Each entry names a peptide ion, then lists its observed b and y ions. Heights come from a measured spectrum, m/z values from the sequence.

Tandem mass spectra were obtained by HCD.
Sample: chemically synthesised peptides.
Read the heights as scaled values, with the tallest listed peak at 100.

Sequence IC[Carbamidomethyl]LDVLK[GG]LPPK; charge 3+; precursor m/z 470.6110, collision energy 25
147.113	6	y1
171.113	5	y3^2+
244.166	23	y2
274.122	21	b2
341.218	100	y3
348.724	5	y5^2+
387.206	4	b3
405.266	7	y6^2+
454.302	36	y4
454.800	3	y7^2+
478.765	4	b7^2+
502.233	13	b4
568.856	4	y9^2+
601.301	29	b5
648.871	18	y10^2+
714.385	22	b6
956.523	12	b7
1023.620	3	y8
1069.607	4	b8

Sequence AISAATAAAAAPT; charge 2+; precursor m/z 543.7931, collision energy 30
120.066	8	y1
185.128	8	b2
217.118	100	y2
272.160	2	b3
288.155	5	y3
343.198	2	b4
414.235	3	b5
515.282	3	b6
586.320	2	b7
657.357	5	b8
728.394	6	b9
799.431	3	b10

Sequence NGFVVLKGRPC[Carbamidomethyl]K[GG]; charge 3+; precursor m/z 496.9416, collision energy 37
131.081	7	y1^2+
172.072	38	b2
261.156	20	y1
319.140	61	b3
337.674	6	y4^2+
418.208	8	b4
430.232	31	y6^2+
486.774	14	y7^2+
518.239	15	y3
536.308	16	y8^2+
585.842	12	y9^2+
659.377	18	y10^2+
674.340	100	y4
687.887	14	y11^2+
731.362	96	y5
859.457	81	y6
972.541	55	y7
1071.609	26	y8

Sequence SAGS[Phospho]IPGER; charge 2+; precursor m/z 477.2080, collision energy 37
159.076	18	b2
175.119	19	y1
216.098	2	b3
229.622	8	y4^2+
361.183	5	y3
458.236	100	y4
571.320	7	y5

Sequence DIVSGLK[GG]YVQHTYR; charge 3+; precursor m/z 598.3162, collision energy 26
175.119	3	y1
229.118	33	b2
288.648	1	y4^2+
328.187	9	b3
338.182	1	y2
415.219	2	b4
439.230	2	y3
483.743	2	y7^2+
545.301	1	b9^2+
576.289	6	y4
604.812	9	y8^2+
661.354	6	y9^2+
689.865	30	y10^2+
704.347	6	y5
733.381	100	y11^2+
782.915	83	y12^2+
803.416	6	y6
839.457	2	y13^2+
966.479	6	y7
990.525	1	b8

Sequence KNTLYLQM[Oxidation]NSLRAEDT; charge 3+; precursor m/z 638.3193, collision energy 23
367.216	22	b6^2+
431.245	44	b7^2+
457.277	44	b4
504.763	67	b8^2+
526.737	33	y9^2+
590.767	33	y10^2+
591.273	78	y5
605.300	67	b10^2+
620.340	100	b5
647.309	33	y11^2+
704.357	67	y6
733.424	89	b6
739.893	33	b12^2+
791.389	56	y7
861.483	33	b7
905.432	67	y8
1052.468	44	y9

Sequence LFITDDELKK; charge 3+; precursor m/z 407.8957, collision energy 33
147.113	19	y1
261.160	31	b2
275.208	28	y2
374.198	4	y6^2+
388.292	16	y3
424.722	13	y7^2+
481.264	5	y8^2+
517.334	12	y4
632.361	24	y5
747.388	35	y6
848.436	100	y7
961.520	5	y8

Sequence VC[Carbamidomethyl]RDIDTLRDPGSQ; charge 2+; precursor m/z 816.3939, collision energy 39
147.076	23	y1
234.108	21	y2
260.106	18	b2
291.130	5	y3
388.183	42	y4
416.207	13	b3
430.700	2	b7^2+
503.210	8	y5
531.234	32	b4
565.293	25	b9^2+
622.806	100	b10^2+
644.318	9	b5
659.311	8	y6
686.844	4	y12^2+
699.843	2	b12^2+
743.359	6	b13^2+
759.345	84	b6
766.860	2	y13^2+
772.395	8	y7
860.393	19	b7
873.442	41	y8
973.477	11	b8
988.469	18	y9
1101.553	13	y10
1216.580	18	y11
1244.605	2	b10